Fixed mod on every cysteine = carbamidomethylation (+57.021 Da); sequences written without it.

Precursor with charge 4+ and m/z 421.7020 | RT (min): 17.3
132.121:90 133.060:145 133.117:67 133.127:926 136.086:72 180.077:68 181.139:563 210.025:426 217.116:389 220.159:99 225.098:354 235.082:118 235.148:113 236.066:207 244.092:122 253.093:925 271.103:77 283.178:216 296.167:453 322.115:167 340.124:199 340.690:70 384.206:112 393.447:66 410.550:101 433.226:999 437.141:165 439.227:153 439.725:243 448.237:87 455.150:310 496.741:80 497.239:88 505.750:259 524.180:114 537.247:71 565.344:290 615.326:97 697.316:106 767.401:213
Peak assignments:
m/z 181.139: y1
m/z 217.116: y3^2
m/z 220.159: int. SK(+4)
m/z 225.098: a2
m/z 235.082: b2-H2O
m/z 244.092: int. DQ
m/z 253.093: b2
m/z 283.178: y4^2
m/z 296.167: y2
m/z 322.115: b3-H2O
m/z 340.124: b3
m/z 340.690: y5^2
m/z 384.206: y6^2
m/z 410.550: y10^3
m/z 433.226: y3
m/z 437.141: b4-H2O
m/z 439.227: y7-H2O^2
m/z 439.725: y7-NH3^2
m/z 448.237: y7^2
m/z 455.150: b4
m/z 496.741: y8-H2O^2
m/z 497.239: y8-NH3^2
m/z 505.750: y8^2
m/z 524.180: b5-H2O
m/z 565.344: y4
m/z 615.326: y10^2
m/z 767.401: y6
Match: DHSDSK(+4)DQSDK(+4)HDR(+6) - 0.99
Mods: a SILAC label on K6, a SILAC label on K11 and a heavy SILAC label on R14 | Elemental formula: C58[13C]6H92[2H]8N24O29 | Mass error: -0.1 ppm | Intensity explained: 74% | Taxon: Homo sapiens | Observed mass: 1682.779 Da | Stretches of unproven order: D1-H2, S5-K6

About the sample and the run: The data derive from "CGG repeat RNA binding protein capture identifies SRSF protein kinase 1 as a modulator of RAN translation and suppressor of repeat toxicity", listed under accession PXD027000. The sample was prepared from Homo sapiens. Recorded for this sample: strain: HEK293T; material: cells; extract: FLAG pull-down of PP7-tagged RNA. Digestion enzyme: trypsin. Acquired on Orbitrap Fusion with HCD.